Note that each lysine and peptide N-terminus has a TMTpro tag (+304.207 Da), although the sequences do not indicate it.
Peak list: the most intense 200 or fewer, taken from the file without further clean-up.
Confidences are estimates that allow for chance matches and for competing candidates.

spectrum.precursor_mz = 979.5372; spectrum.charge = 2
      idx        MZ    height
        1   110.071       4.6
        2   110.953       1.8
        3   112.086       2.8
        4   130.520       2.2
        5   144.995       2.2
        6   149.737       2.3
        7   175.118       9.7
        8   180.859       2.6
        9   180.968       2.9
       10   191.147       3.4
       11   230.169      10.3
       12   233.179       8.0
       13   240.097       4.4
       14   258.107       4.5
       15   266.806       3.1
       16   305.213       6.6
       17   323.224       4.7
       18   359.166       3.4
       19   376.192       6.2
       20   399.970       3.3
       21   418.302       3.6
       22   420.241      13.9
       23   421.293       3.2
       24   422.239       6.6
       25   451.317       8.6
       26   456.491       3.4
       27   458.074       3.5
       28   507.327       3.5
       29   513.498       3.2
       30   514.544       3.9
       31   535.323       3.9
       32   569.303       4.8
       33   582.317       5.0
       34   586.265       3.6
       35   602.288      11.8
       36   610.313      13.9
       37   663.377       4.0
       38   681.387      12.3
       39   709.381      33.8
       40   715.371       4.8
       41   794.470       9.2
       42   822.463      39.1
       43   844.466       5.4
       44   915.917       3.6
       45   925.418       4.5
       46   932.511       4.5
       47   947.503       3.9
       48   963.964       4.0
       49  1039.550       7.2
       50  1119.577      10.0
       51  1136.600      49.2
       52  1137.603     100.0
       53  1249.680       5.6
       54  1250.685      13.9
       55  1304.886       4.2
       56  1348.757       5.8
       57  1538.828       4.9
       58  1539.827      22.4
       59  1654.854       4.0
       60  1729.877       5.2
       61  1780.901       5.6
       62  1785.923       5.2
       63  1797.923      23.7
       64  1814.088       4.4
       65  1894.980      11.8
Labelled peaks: y1 175.118; y3 376.192; y5 602.288; y6 715.371; y9 1039.550; y10 1136.600; y11 1249.680; y12 1348.757; y13 1538.828; b1 420.241; b2 610.313; b3 709.381; b4 822.463; y3-NH3 359.166; y10-NH3 1119.577; a2 582.317; a3 681.387; a4 794.470; internal PPIN 422.239; internal PPINL 535.323; Imm-R-NH3 112.086; tag ion 305.213
Peptide: DW[+3.9949]VIPPINLPENSR
Assignment confidence: good
Alternatives: nothing close
Modifications: oxidation to kynurenine on W2
Chemical formula: C82[13C]7H141N21[15N]2O26
Calculated monoisotopic mass: 1957.0594 Da
Precursor mass error: +0.2 ppm
Cleavages seen: 9 of 13
Protein: Cadherin-2 (Cdh2, P15116)
Taxon: Mus musculus

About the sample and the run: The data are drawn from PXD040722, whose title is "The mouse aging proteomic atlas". The sample was sourced from Mus musculus. Experimental condition: strain: C57BL/6J; genotype: wild type; mixed in run: ages 6, 15, 24 and 30 months. The proteins were cleaved with trypsin. The instrument used was Orbitrap Fusion Lumos.